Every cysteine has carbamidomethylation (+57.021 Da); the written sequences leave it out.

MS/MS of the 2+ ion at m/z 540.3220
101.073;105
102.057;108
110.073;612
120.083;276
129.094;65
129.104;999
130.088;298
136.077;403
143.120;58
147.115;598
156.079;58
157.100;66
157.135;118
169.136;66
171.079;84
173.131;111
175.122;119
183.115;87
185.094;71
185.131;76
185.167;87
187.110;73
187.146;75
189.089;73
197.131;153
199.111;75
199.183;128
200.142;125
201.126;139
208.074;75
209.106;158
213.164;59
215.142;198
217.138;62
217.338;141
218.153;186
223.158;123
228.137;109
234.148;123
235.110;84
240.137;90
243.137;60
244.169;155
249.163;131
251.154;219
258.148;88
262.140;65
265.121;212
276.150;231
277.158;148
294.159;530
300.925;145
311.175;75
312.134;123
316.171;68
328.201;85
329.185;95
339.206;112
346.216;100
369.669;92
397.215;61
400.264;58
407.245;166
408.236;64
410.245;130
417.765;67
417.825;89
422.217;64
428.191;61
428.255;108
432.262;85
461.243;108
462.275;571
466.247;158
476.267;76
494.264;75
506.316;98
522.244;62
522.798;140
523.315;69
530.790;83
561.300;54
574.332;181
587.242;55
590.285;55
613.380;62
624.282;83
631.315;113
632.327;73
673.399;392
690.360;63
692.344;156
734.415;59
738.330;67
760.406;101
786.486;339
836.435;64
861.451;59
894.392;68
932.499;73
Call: GVHLVIDQAK
Certainty: high, 99%
Alternative assignments: none
Chemical formula: C48H82N14O14
Calculated mass: 1078.6135 Da
Mass error: +14.8 ppm
Matched intensity: 43%
Backbone bonds with an ion: 8 of 9
Measured neutral mass: 1078.629 Da
Ions assigned: 101.073: imm. Q, 110.073: imm. H, 129.104: a2, 130.088: y1-NH3, 147.115: y1, 157.100: b2, 200.142: y2-H2O, 201.126: y2-NH3, 218.153: y2, 276.150: b3-H2O, 294.159: b3, 328.201: y6-H2O²⁺, 329.185: y3-NH3, 346.216: y3, 407.245: b4, 461.243: y4, 462.275: y8²⁺, 506.316: b5, 574.332: y5, 673.399: y6, 786.486: y7

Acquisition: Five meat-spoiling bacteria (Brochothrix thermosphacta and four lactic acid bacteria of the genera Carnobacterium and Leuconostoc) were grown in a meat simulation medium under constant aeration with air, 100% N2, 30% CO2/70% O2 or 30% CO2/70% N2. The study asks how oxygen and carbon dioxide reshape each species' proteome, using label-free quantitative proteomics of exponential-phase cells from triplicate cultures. Sample details: material: bacterial cells; medium: meat simulation medium; time: exponential growth phase. Cleaved with trypsin. Instrument used: Q Exactive HF-X. Fragmentation used: HCD.